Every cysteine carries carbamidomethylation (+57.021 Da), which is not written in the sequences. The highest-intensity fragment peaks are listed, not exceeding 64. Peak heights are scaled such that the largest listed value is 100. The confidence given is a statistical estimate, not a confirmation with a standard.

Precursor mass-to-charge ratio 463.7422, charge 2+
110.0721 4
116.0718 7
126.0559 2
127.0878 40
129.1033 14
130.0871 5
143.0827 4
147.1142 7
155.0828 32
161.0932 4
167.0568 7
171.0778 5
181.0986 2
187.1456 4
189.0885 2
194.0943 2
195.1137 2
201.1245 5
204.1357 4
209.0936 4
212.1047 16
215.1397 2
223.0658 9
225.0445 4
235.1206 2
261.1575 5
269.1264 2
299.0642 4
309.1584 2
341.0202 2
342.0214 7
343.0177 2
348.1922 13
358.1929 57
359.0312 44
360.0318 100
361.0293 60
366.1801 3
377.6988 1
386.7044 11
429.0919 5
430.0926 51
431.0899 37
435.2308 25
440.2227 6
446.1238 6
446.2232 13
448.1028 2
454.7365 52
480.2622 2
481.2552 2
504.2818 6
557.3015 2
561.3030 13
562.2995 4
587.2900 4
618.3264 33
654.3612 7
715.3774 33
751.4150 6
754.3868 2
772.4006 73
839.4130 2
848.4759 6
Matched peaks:
mz,ion
147.1142,y1
204.1357,y2
261.1575,y3
348.1922,y4
504.2818,y6
561.3030,y7
618.3264,y8
715.3774,y9
358.1929,y9++
772.4006,y10
386.7044,y10++
435.2308,y11++
155.0828,b2
212.1047,b3
309.1584,b4
366.1801,b5
129.1033,y1-H2O
130.0871,y1-NH3
754.3868,y10-H2O
377.6988,y10-H2O++
194.0943,b3-H2O
127.0878,a2
454.7365,parent-H2O++
269.1264,internal GPGG
Peptide call: GPGPGGGVSGGK
Chance of being right: 99%
PTMs: none
Formula: C38H63N13O14
Precursor mass error: +8.7 ppm
Explained intensity: 50%
Organism: Homo sapiens
Precursor neutral mass: 925.470 Da
Order not shown by the fragments: G7-V8

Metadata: Species sampled: Homo sapiens. Proteolytic enzyme: trypsin. Ions fragmented via HCD.